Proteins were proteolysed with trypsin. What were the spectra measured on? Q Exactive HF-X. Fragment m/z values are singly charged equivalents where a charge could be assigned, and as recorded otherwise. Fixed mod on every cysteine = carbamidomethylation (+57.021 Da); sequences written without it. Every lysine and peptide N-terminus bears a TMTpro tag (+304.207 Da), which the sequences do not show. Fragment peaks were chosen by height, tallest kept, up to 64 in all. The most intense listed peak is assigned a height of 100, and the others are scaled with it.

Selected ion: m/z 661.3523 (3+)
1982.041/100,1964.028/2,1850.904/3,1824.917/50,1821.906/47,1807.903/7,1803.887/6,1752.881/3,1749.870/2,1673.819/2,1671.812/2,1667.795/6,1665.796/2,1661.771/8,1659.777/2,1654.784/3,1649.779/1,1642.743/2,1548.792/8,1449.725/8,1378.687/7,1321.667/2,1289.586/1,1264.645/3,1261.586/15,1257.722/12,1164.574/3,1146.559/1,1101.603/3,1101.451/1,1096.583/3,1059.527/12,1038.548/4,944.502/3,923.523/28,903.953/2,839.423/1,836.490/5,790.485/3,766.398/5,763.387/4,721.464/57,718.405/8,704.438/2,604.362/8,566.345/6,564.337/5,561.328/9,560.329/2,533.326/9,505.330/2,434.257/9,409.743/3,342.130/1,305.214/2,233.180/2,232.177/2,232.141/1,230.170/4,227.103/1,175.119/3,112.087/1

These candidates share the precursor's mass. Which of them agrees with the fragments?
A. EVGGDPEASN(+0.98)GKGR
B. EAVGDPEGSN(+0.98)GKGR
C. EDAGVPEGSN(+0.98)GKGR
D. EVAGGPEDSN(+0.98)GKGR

D, i.e. EVAGGPEDSN(+0.98)GKGR.

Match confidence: very strong
Fragment ions:
1982.041	prec
721.464	y4
923.523	y6
1261.586	b10
1059.527	b8
434.257	b1
533.326	b2
718.405	b5
604.362	b3
1449.725	y12
1548.792	y13
1378.687	y11
836.490	y5
1038.548	y7
1264.645	y9
175.119	y1
944.502	b7
305.214	intact tag
1321.667	y10
704.438	y4-NH3
505.330	a2
1146.559	b9
232.141	y2
112.087	Imm-R-NH3
342.130	internal-PED